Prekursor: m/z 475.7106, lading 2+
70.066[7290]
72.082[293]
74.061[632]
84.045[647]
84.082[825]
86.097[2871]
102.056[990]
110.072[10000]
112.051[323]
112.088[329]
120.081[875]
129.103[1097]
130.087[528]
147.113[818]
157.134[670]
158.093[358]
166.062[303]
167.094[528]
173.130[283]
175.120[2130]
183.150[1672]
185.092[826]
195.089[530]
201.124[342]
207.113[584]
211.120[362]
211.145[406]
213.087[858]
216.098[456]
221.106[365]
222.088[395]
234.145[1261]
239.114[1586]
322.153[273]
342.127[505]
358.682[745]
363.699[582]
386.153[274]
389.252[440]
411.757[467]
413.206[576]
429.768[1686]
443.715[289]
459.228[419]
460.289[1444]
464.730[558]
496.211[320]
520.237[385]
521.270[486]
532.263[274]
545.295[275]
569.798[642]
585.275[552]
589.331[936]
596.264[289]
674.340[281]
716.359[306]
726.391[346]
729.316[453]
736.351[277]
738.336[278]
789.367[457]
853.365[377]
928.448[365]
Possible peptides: {"PDELM[Oxidation]DSK": 0.85}
Modifications: oxidation on M5; Formula: C38H63N9O17S; Calculated mass: 949.4063 Da; Precursor mass error: +0.4 ppm; Share of listed intensity explained: 36%; Protein match: Vesicle-associated membrane protein-associated protein A (VAPA, Q9P0L0); Position in protein: 118-125; Observed mass: 949.407 Da; Stretches of unproven order: M5-D6
Fragment annotation: 70.066 (P immonium); 84.045 (E-H2O immonium); 84.082 (K-NH3 immonium); 86.097 (L/I immonium); 102.056 (E immonium); 129.103 (y1-H2O); 130.087 (y1-NH3); 147.113 (y1); 185.092 (a2); 213.087 (b2); 234.145 (y2); 342.127 (b3); 443.715 (precursor-CH4SO 2+); 496.211 (y4); 545.295 (y5-CH4SO); 674.340 (y6-CH4SO); 738.336 (y6); 789.367 (y7-CH4SO); 853.365 (y7)

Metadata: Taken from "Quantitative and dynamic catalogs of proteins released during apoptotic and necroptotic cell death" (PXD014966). Sample organism: Homo sapiens. Experimental condition: time: 3 h; method: label-free. The protease used was trypsin. Note that fragmentation was by HCD.